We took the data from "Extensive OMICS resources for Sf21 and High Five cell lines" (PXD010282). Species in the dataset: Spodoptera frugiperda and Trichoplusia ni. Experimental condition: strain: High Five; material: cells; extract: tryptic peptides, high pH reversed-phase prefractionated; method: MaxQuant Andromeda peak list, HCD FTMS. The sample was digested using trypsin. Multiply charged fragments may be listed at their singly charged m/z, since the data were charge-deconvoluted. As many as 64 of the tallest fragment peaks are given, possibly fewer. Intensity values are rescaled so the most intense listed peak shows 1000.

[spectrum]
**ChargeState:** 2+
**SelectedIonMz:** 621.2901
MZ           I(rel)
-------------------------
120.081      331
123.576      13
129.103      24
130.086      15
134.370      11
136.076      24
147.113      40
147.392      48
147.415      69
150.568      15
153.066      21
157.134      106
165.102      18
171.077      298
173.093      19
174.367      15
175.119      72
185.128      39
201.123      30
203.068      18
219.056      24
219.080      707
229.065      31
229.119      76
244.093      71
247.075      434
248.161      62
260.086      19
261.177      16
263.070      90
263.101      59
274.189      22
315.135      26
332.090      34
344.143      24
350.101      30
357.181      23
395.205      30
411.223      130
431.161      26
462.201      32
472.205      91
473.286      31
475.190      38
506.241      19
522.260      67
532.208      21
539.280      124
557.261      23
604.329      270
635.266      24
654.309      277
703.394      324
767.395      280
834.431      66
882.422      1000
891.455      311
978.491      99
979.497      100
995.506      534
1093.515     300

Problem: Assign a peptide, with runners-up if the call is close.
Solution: DMIDIDQYTK
Match confidence: firm
Alternatives: n/a

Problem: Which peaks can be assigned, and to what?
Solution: y1-H2O = 129.103, y1-NH3 = 130.086, imm Y = 136.076, y1 = 147.113, internal ID-CO = 201.123, a2 = 219.080, b2-H2O = 229.065, internal ID = 229.119, internal DQ = 244.093, b2 = 247.075, y2 = 248.161, internal DID = 344.143, y3 = 411.223, internal DIDQ = 472.205, b4 = 475.190, y4-NH3 = 522.260, y4 = 539.280, y5 = 654.309, y6 = 767.395, y7 = 882.422, y8 = 995.506

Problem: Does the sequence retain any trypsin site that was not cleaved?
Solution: Zero missed sites.

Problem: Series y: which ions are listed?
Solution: y1, y2, y3, y4, y5, y6, y7 and y8.

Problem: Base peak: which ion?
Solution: That's y7 at m/z 882.422, in other words the last 7 residues (DIDQYTK), charge 1+.